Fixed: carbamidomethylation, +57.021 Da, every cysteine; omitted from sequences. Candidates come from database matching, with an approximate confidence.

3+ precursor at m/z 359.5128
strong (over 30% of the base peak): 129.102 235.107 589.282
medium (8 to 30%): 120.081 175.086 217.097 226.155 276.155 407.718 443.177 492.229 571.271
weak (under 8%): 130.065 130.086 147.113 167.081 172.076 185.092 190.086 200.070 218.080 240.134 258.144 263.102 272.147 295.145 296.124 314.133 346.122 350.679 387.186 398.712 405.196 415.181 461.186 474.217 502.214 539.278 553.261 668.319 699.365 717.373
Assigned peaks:
120.08 → immonium F
129.10 → y1-H2O
130.09 → y1-NH3
147.11 → y1
167.08 → int(PS-H2O)
185.09 → int(PS)
226.16 → int(PK)
235.11 → a2
258.14 → y2-H2O
263.10 → b2
272.15 → y7+++
276.16 → y2
295.15 → y5++
296.12 → int(PSE-H2O)
314.13 → int(PSE)
346.12 → int(SEE)
350.68 → y6-NH3++
387.19 → y3-H2O
398.71 → y7-H2O++
405.20 → y3
407.72 → y7++
443.18 → int(PSEE)
474.22 → y4-H2O
492.23 → y4
539.28 → int(PKPSE)
571.27 → y5-H2O
589.28 → y5
668.32 → int(PKPSEE)
699.37 → y6-H2O
717.37 → y6
Peptide candidates:
1. DFPKPSEEK, 0.99
Modified residues: none | Elemental formula: C48H73N11O17 | Intensity explained: 88% | Bond coverage: 7 of 8 | Organism: Homo sapiens | Residues the ladder does not order: D1-F2

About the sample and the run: The sample comes from Homo sapiens. The sample was digested using trypsin. Fragmentation was done with HCD.